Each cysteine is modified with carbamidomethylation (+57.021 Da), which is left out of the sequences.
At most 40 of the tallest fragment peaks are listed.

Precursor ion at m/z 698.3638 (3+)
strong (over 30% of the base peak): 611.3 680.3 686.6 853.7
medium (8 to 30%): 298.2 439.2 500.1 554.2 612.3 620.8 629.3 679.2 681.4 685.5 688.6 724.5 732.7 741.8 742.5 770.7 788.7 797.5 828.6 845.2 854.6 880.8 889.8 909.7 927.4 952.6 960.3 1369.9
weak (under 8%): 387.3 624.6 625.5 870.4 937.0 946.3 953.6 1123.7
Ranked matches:
1. DSIALEGAAVTLVELGDYTR: 0.99
Formula: C91H149N23O33; Calculated mass: 2092.0688 Da; Mass error: +0.4 ppm; Backbone bonds with an ion: 16 of 19; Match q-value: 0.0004; Residues the ladder does not order: D1-S2, T11-L12
Peaks accounted for:
611.3 → y(5)
686.6 → b(7)
853.7 → y(7)
889.8 → y(17)++
741.8 → b(15)++
797.5 → y(15)++
724.5 → y(6)
854.6 → y(7) iso1
880.8 → y(17)-H2O++
685.5 → b(14)++
554.2 → y(4)
612.3 → y(5) iso1
629.3 → b(6)
952.6 → y(8)
500.1 → b(5)
770.7 → b(16)++
845.2 → y(16)-H2O++
960.3 → b(19)++
620.8 → b(13)++
1369.9 → b(14)
909.7 → b(18)++
927.4 → b(10)
788.7 → y(15)-H2O++
439.2 → y(3)
828.6 → b(9)
298.2 → b(3)-H2O
624.6 → y(11)-H2O++
387.3 → b(4)
937.0 → y(18)-H2O++
1123.7 → b(12)-H2O
953.6 → y(8) iso1
946.3 → y(18)++

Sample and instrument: Origin (species): Populus tremula x Populus alba. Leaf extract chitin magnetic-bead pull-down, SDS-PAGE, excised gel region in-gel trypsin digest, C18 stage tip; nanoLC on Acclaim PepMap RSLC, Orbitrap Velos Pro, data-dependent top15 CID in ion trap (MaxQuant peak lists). Sample conditions: strain: INRA 717-1B4; material: leaf; extract: chitin bead affinity pull-down, SDS-PAGE gel slice in-gel tryptic digest. Cleavage enzyme: trypsin. Instrument of acquisition: LTQ Orbitrap Velos. Fragments were measured at unit resolution, so match them within 0.5 m/z.